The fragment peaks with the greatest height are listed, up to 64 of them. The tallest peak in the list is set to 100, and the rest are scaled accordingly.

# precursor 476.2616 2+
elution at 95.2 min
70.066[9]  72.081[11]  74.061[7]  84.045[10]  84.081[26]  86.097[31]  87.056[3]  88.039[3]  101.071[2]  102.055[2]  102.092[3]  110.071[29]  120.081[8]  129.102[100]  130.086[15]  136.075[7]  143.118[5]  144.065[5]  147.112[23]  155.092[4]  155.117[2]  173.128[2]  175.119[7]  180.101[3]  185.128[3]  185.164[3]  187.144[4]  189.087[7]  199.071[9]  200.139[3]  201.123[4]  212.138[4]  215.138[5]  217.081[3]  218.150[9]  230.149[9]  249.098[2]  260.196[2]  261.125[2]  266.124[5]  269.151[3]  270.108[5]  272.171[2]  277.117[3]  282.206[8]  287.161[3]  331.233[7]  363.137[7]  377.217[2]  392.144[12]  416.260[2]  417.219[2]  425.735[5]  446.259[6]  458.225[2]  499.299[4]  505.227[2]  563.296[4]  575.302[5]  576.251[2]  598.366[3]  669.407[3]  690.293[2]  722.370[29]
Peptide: TKFEDLAK
How sure: confident
PTMs: none; Calculated mass: 950.5073 Da; Error: +1.4 ppm; Intensity explained: 63%; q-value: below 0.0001; Measured neutral mass: 950.509 Da; Order not fixed by the main ion series: none
Fragment assignments: y1-18 at 129.10, L/I immonium at 86.10, y6 at 722.37, K-17 immonium at 84.08, y1 at 147.11, y1-17 at 130.09, FED internal at 392.14, E-18 immonium at 84.05, y2 at 218.15, b2 at 230.15, F immonium at 120.08, a1 at 74.06, y3 at 331.23, y4 at 446.26, y5 at 575.30, y7^2 at 425.74, y2-17 at 201.12, b2-18 at 212.14, y2-18 at 200.14, D immonium at 88.04, FEDL internal at 505.23, E immonium at 102.06, y7-17^2 at 417.22, b3 at 377.22

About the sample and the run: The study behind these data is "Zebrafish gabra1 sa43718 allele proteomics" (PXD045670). Sample species: Danio rerio. Sample details: material: whole brain homogenate. The protease used was trypsin. What were the spectra measured on? Q Exactive.